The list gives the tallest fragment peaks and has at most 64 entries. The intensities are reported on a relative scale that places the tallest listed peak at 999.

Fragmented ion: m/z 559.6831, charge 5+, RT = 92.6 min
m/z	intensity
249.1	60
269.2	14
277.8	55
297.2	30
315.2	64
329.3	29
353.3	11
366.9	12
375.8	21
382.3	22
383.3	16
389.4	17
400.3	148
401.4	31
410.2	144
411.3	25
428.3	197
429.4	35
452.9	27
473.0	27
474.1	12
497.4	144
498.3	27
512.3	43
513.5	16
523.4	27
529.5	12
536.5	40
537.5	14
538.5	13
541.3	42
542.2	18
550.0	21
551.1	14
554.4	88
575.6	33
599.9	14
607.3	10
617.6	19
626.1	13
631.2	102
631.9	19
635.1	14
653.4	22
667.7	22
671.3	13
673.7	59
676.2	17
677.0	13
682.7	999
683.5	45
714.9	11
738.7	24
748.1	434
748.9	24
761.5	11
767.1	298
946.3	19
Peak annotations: y3+ 329.3; y4+ 400.3; y5+ 497.4; y6+ 554.4; y6++ 277.8; y7+ 653.4; y8++ 375.8; y10++ 452.9; b20+++ 631.2; b22+++ 682.7; b24+++ 748.1; y4-H2O+ 382.3; b25+++ or y25-H2O+++ 767.1; y4+ M+1 401.4; y5+ M+1 498.3
Proposed sequence: GHNGLQGLP[+15.9949]GLAGHHGDQGAPGPVGPAGPR - 35%; or something unlisted - 65%
Neutral mass: 2793.379 Da

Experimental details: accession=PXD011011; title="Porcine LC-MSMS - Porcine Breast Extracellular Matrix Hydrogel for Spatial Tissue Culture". The analysed material came from Sus scrofa domesticus. Experimental condition: material: decellularized breast fatty tissue extracellular matrix. The proteins were cleaved with trypsin. MS used: LTQ Orbitrap Elite. Fragment tolerance: 0.5 m/z.